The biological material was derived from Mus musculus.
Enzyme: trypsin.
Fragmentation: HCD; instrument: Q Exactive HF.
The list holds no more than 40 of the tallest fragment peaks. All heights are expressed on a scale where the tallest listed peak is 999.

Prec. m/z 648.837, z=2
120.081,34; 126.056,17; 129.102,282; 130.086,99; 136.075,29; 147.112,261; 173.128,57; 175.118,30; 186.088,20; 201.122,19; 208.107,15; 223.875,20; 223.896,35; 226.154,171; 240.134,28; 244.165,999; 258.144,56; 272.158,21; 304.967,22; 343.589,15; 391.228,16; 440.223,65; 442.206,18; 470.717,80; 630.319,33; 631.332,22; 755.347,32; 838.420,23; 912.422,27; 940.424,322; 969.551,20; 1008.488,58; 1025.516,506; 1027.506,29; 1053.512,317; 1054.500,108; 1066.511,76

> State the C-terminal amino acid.
Lysine, written K.

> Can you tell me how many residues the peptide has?
12 residues in total.

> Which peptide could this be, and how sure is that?
RPGEPSMQGIPK 99%

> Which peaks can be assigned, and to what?
129.102 = y1-H2O | 130.086 = y1-NH3 | 147.112 = y1 | 186.088 = internal QG | 226.154 = y2-H2O | 244.165 = y2 | 440.223 = b4 | 442.206 = b8++ | 470.717 = b9++ | 755.347 = b7 | 940.424 = b9 | 1025.516 = a10 | 1053.512 = b10

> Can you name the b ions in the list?
b4, b7, b8, b9 and b10.

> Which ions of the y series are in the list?
y1 and y2.

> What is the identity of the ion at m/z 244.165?
The ion observed at m/z 244.165 is y2. It represents the last 2 residues (PK), charge 1+.